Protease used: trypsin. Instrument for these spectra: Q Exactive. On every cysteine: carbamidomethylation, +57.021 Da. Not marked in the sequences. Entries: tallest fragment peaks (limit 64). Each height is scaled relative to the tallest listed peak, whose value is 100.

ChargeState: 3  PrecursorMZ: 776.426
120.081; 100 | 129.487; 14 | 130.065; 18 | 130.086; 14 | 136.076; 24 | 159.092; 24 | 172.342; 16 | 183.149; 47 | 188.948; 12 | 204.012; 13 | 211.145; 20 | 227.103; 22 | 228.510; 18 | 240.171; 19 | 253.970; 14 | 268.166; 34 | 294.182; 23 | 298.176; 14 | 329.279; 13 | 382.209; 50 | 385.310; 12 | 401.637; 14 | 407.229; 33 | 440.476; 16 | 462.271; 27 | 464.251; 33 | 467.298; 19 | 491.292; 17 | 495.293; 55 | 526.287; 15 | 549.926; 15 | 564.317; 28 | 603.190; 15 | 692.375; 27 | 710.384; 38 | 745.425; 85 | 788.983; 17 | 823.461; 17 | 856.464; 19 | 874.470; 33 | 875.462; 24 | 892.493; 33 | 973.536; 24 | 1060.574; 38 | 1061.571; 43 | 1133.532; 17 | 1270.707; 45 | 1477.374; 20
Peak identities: 407.229 y3 +PYK, 464.251 y4 +G, 745.425 y7 +PAL, 874.470 y8 +E, 973.536 y9 +V, 1060.574 y10 +S, 1270.707 y12 +PL, 268.166 b2 +(+26)-LQ, 382.209 b4 +GG, 495.293 b5 +L, 710.384 b7 +SQ, 823.461 b8 +L, 130.086 y1-NH3, 856.464 y8-H2O, 564.317 b6-H2O, 692.375 b7-H2O, 892.493 b9-H2O, 240.171 a2, 467.298 a5, 183.149 internal PL-CO, 211.145 internal PL, 227.103 internal EP, 298.176 internal PLS, 526.287 internal PLSVE, 120.081 F immonium, 136.076 Y immonium, 1061.571 y10 M+1
Candidates, best first: {"(+26)-LQGGLSQLSFPLSVEPALGPYK": 0.90}
PTMs: an acetaldehyde adduct on the N-terminus | Intensity explained: 72% | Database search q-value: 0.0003 | Neutral mass: 2326.256 Da | Residues whose order the peaks leave open: L1-Q2, S6-Q7, S9-F10, P11-L12, P16-L18, P20-K22